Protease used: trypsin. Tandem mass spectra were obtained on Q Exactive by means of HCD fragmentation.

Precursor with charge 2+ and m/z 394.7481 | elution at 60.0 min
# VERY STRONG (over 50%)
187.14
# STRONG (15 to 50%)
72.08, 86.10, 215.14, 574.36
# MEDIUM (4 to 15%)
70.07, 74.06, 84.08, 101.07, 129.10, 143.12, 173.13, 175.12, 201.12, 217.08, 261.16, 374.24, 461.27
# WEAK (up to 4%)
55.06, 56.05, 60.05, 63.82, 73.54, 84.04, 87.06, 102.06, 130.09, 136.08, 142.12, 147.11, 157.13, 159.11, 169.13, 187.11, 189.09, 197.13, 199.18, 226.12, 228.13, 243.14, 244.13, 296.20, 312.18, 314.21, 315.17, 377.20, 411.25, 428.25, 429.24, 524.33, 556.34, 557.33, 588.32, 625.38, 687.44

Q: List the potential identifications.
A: TLLSLNK
P(correct): 0.99

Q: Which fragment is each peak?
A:
187.14 a2
86.10 imm. L/I
574.36 y5
215.14 b2
261.16 y2
461.27 y4
129.10 y1-H2O
74.06 a1
173.13 internal LS-CO
201.12 internal LS
374.24 y3
84.08 imm. K-NH3
147.11 y1
244.13 y2-NH3
296.20 internal LLS-H2O
556.34 y5-H2O
87.06 imm. N
197.13 b2-H2O
428.25 internal LSLN
130.09 y1-NH3
243.14 y2-H2O
687.44 y6
60.05 imm. S
228.13 internal LN
315.17 internal SLN
557.33 y5-NH3
314.21 internal LLS

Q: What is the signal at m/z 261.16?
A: The peak at m/z 261.16 comes from y2, that is, the last 2 residues (NK), charge 1+.